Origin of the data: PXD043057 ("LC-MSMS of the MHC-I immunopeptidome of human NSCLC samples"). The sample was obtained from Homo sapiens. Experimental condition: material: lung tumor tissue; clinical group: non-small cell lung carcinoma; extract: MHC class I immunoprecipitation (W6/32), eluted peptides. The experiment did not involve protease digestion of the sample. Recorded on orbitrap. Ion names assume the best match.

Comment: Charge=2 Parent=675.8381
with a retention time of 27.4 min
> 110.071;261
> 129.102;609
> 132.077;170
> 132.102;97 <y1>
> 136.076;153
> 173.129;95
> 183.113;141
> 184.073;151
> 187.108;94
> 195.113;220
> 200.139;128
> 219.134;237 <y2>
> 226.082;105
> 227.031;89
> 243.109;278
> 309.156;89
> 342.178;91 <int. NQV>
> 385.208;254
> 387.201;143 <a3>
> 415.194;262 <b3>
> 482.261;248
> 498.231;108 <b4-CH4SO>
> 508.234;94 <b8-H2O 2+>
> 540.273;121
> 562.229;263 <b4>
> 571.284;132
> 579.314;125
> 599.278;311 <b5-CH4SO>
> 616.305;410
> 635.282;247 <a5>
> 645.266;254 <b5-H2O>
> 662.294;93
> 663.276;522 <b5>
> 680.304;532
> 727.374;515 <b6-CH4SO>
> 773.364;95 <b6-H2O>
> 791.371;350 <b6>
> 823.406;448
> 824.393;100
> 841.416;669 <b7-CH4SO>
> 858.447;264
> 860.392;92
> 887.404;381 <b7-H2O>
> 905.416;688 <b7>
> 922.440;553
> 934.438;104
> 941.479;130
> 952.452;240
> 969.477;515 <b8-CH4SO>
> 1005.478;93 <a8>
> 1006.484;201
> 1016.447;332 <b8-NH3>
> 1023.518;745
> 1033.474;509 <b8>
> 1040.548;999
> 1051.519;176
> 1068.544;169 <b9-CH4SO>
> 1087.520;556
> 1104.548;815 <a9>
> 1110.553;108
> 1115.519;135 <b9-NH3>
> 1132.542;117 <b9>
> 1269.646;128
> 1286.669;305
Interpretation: REEM[+15.9949]TKNQVSL
P(correct): 99%
Competing matches: -
Theoretical neutral mass: 1349.6609 Da; Share of listed intensity explained: 45%; Bond coverage: 8 of 10; Neutral mass: 1349.662 Da; Order taken from the database: R1-E3